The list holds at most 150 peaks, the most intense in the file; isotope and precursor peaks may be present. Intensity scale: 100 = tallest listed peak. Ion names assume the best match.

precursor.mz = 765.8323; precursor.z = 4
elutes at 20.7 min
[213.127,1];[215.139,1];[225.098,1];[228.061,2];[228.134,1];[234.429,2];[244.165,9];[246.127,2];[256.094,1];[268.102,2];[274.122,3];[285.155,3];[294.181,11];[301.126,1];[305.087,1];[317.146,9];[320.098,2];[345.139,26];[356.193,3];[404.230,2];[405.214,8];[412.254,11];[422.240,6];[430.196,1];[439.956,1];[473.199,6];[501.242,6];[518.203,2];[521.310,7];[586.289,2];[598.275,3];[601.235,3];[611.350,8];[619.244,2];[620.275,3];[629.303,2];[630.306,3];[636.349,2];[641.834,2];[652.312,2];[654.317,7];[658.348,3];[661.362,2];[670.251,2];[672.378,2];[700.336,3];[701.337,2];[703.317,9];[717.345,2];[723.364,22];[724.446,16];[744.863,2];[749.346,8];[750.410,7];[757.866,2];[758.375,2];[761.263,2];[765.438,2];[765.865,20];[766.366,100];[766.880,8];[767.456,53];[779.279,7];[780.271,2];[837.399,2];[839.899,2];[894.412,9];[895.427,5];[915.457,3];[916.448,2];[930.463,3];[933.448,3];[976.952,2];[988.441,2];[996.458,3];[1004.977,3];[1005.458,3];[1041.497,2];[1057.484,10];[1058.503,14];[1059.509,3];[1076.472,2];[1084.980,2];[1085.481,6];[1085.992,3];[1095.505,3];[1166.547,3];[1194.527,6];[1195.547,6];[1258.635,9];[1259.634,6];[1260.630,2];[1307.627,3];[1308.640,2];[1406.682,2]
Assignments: b2+ at 268.102 | b5-H2O++ at 301.126 | y4+ at 501.242 | b4+ at 518.203 | b5-H2O+ at 601.235 | b5+ at 619.244 | y6+ at 629.303 | y12++ at 654.317 | y7+ at 700.336 | y7+ 13C at 701.337 | b6-H2O+ at 761.263 | b6+ at 779.279 | y8+ at 837.399 | y16++ at 839.899 | y9+ at 894.412 | y17-H2O++ at 895.427 | y20-NH3++ at 996.458 | y20++ at 1004.977 | y10+ at 1057.484 | y21-NH3++ at 1076.472 | y21++ at 1084.980 | y11+ at 1194.527 | y12+ at 1307.627 | y12+ 13C at 1308.640 | y13+ at 1406.682
Match: (carb)-HSSYTC(cam)IC(cam)GSGENSAVLHYGHAGAPNDR
ID confidence: very high
Modifications: carbamylation on the N-terminus, carbamidomethylation on C6 and carbamidomethylation on C8; Chemical formula: C125H186N42O45S2; Monoisotopic mass: 3059.2999 Da; Explained intensity: 16%; Bond coverage: 16 of 27; Protein: Xaa-Pro dipeptidase (PEPD, P12955); Protein positions: 238-265; Protein's organism: Homo sapiens; Neutral mass: 3059.300 Da

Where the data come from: Taxon: Homo sapiens. Sample details: material: lung tissue; clinical group: lung squamous cell carcinoma tumor; method: label-free LC-MS/MS, Q Exactive, basic reversed-phase fractionation; fraction: bRPLC fraction 03. The protease here was trypsin. Which fragmentation method? HCD.